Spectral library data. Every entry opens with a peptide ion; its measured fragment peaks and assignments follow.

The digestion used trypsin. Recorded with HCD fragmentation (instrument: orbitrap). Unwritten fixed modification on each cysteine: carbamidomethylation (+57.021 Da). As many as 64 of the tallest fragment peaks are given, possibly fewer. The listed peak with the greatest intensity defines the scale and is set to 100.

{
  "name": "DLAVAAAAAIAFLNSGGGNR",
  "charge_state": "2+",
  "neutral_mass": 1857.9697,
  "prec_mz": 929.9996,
  "MZ": [130.065, 133.061, 136.076, 143.081, 159.092, 167.155, 184.792, 187.071, 195.150, 204.098, 212.102, 223.145, 226.462, 229.119, 242.149, 257.123, 275.134, 300.156, 314.342, 337.186, 338.185, 354.183, 409.001, 422.277, 450.268, 502.112, 562.281, 579.313, 601.175, 612.332, 683.363, 754.408, 774.375, 795.408, 879.885, 880.883, 888.896, 889.406, 921.454, 961.517, 992.480, 1000.358, 1070.549, 1071.538, 1105.589, 1106.569, 1113.457, 1176.601, 1247.646, 1280.683, 1318.692, 1389.725, 1409.729, 1460.744, 1636.840],
  "y": [8, 58, 10, 11, 9, 20, 7, 12, 20, 22, 7, 28, 30, 14, 6, 12, 16, 19, 7, 72, 8, 7, 8, 22, 35, 9, 12, 41, 13, 8, 8, 12, 8, 8, 14, 74, 12, 23, 26, 10, 22, 14, 10, 9, 19, 9, 12, 20, 15, 100, 17, 11, 20, 14, 9],
  "label": ["", "", "", "", "", "", "", "", "", "", "", "", "", "b2", "internal-AVA", "", "", "b3", "", "", "", "", "", "", "", "", "", "", "", "b7", "b8", "b9", "y8", "", "", "", "", "", "y9", "", "y10", "", "", "", "y11", "", "", "y12", "y13", "", "y14", "y15", "", "y16", ""]
}
Confidence in the match: 90%

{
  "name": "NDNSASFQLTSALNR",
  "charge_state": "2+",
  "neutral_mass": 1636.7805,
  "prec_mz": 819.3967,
  "MZ": [129.102, 130.087, 136.076, 173.129, 175.118, 188.412, 201.124, 202.083, 226.460, 230.078, 243.137, 290.152, 315.166, 346.123, 402.244, 436.215, 459.220, 460.211, 560.311, 561.305, 661.360, 755.344, 774.450, 787.805, 796.810, 797.300, 801.352, 802.378, 803.820, 809.833, 810.373, 902.502, 1049.580, 1136.603, 1207.627, 1294.693, 1429.440],
  "y": [57, 18, 21, 20, 29, 18, 25, 18, 100, 24, 20, 17, 28, 32, 26, 21, 28, 30, 26, 19, 51, 29, 52, 27, 49, 38, 20, 20, 22, 32, 21, 52, 67, 85, 47, 23, 22],
  "label": ["", "", "", "", "y1", "", "", "a2", "", "b2", "", "", "", "", "y3", "", "", "", "y5", "", "y6", "", "y7", "", "", "", "", "", "", "", "", "y8", "y9", "y10", "y11", "y12", ""]
}
Confidence in the match: 99%

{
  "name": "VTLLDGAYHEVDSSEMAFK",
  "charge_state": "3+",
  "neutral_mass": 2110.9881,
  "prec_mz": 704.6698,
  "MZ": [120.081, 128.107, 129.102, 136.076, 147.113, 159.091, 173.129, 179.829, 187.144, 199.181, 201.124, 226.464, 271.560, 294.182, 296.198, 452.183, 640.285, 785.846, 786.340, 843.369, 843.863, 844.355, 899.397, 899.900, 914.390, 956.452, 956.946, 1006.958, 1013.458, 1142.494, 1279.566, 1724.008],
  "y": [97, 38, 52, 80, 70, 30, 85, 26, 39, 50, 80, 84, 25, 74, 77, 27, 51, 31, 42, 77, 100, 46, 35, 83, 36, 61, 79, 32, 49, 48, 39, 28],
  "label": ["imm. F", "", "y1-H2O", "imm. Y", "y1", "", "a2", "", "", "", "b2", "", "", "y2", "b3-H2O", "", "y11^2+", "y14^2+", "", "y15^2+", "y15^2+ M+1", "", "", "y16^2+", "y8", "y17^2+", "y17^2+ M+1", "y18^2+", "y9", "y10", "y11", ""]
}
Confidence in the match: 99%

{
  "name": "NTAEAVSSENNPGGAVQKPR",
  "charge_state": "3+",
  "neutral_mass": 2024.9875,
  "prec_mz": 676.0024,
  "MZ": [120.065, 129.066, 129.103, 130.066, 133.060, 141.103, 143.082, 146.092, 159.091, 169.097, 188.103, 212.104, 213.087, 216.098, 226.455, 230.114, 231.098, 239.115, 240.097, 242.151, 248.124, 255.149, 257.124, 268.165, 269.125, 272.175, 283.144, 300.171, 324.120, 340.161, 341.145, 358.172, 359.157, 370.210, 376.182, 376.244, 383.211, 398.207, 411.203, 428.229, 445.258, 455.267, 489.268, 528.315, 539.258, 556.287, 640.308, 641.300, 646.299, 657.330, 658.326, 659.320, 686.349, 712.356, 720.862, 770.393, 805.915, 812.479, 870.429, 870.902, 905.956, 909.524, 920.430, 1137.605],
  "y": [12, 4, 4, 4, 4, 10, 4, 12, 14, 9, 8, 5, 4, 16, 6, 13, 7, 10, 57, 5, 18, 7, 53, 5, 4, 88, 7, 62, 6, 8, 76, 100, 50, 6, 70, 4, 4, 4, 14, 85, 17, 7, 8, 5, 11, 22, 5, 7, 4, 11, 25, 13, 7, 3, 13, 6, 6, 4, 6, 10, 7, 23, 4, 3],
  "label": ["", "", "", "", "", "", "", "", "", "", "a2", "", "", "b2", "", "", "", "", "", "", "", "y2-NH3", "", "", "b3-H2O", "y2", "", "", "", "", "", "", "", "", "", "", "", "", "", "", "", "y9^2+", "", "y4", "", "", "", "", "", "", "", "", "", "y14-NH3^2+", "y14^2+", "y15^2+", "y16^2+", "y8", "y17^2+", "", "y18^2+", "y9", "", "y11"]
}
Confidence in the match: 99%